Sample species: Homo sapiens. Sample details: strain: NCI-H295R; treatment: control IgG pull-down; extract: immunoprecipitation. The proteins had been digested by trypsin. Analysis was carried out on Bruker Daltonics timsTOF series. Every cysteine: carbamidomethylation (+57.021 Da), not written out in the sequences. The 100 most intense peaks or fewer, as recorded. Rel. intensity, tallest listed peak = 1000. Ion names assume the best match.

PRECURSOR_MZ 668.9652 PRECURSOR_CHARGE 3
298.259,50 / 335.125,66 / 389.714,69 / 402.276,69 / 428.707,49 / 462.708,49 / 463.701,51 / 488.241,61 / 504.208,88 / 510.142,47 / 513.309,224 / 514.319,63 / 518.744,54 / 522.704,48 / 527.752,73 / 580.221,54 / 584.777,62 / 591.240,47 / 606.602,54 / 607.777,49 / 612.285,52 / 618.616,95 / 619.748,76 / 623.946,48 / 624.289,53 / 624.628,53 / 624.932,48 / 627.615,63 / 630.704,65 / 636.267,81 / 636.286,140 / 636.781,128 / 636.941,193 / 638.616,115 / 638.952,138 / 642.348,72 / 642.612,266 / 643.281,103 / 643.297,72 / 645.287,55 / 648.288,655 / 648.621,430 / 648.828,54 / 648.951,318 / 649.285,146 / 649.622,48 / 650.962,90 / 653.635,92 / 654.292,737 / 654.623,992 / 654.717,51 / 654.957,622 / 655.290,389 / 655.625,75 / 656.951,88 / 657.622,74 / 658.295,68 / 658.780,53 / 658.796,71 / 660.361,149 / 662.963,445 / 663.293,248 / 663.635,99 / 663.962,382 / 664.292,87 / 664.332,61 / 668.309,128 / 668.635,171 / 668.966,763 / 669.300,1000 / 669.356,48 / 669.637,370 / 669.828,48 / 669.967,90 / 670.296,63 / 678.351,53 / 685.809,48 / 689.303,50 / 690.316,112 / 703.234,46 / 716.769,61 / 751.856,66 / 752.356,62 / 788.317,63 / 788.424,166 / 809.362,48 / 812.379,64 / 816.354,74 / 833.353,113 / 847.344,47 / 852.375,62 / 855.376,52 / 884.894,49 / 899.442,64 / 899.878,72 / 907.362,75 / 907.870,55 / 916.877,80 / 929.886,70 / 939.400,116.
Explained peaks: 402.28 -> y3; 660.36 -> y5; 658.30 -> y11²⁺; 504.21 -> b4; 591.24 -> b5; 690.32 -> b6; 907.36 -> b8; 513.31 -> y4-H2O; 642.35 -> y5-H2O; 929.89 -> y16-H2O²⁺; 662.96 -> precursor-H2O³⁺; 668.97 -> precursor³⁺; 658.80 -> y11²⁺+i; 663.29 -> precursor-H2O³⁺+i; 669.30 -> precursor³⁺+i; 669.64 -> precursor³⁺+2i; 669.97 -> precursor³⁺+3i
Match: KMEDSVGCLETAEEVKR + an aluminium ion in place of three protons (+23.958 Da) (site open), 90%
Protein match: Myosin-9 (MYH9, P35579) | Location: 1372-1388 | Taxon: Homo sapiens